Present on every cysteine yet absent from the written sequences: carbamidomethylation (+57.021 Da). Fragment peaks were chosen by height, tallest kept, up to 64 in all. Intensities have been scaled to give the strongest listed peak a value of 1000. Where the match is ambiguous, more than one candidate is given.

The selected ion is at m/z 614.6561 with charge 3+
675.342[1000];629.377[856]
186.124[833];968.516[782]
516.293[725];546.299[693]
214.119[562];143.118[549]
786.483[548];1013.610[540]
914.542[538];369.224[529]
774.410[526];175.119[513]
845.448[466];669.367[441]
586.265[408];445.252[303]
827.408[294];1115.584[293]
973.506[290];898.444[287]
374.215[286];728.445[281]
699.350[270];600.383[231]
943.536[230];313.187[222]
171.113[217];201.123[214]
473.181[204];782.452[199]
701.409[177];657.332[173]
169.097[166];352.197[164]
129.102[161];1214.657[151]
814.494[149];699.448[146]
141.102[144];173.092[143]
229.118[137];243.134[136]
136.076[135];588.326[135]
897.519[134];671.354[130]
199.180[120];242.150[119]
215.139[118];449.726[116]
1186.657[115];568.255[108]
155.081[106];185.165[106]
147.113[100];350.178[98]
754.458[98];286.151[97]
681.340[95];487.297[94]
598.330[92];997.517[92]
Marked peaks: {"675.34": "y6", "546.30": "y5", "143.12": "a2", "774.41": "y7", "175.12": "y1", "845.45": "y8", "586.27": "internal PGTGCL", "445.25": "y4", "973.51": "y9", "374.22": "y3", "313.19": "internal LQA", "171.11": "b2", "473.18": "internal PGTGC", "657.33": "y6-H2O", "671.35": "y12-H2O^2", "286.15": "y2-NH3", "997.52": "b10"}
Proposed sequence: AVPGTGCLLQAVETAAQR
Conf.: very strong
Close rivals: none found
Modifications: only the fixed ones; Elemental formula: C77H132N24O26S; Monoisotopic mass: 1840.9465 Da; Precursor error: -0.0 ppm; Bond coverage: 9 of 17; Source protein: Glycerol-3-phosphate phosphatase (pgp, A0A8P4KFC9); Taxon: Dicentrarchus labrax; Residues the ladder does not order: A1-V2, P3-L9, A16-Q17
Another precursor seems to contribute: STRPGVAIADFVIFPPR [z=3] - y3 369.22, y4 516.29, b6 598.33, y5 629.38, b7 669.37, y6 728.45, b8 782.45, b10 968.52, b11 1115.58, b12 1214.66

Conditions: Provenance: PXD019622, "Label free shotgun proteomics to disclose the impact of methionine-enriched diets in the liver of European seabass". Sample: Dicentrarchus labrax. The peptides come from proteins digested with trypsin. Measurements were performed with Q Exactive as the instrument.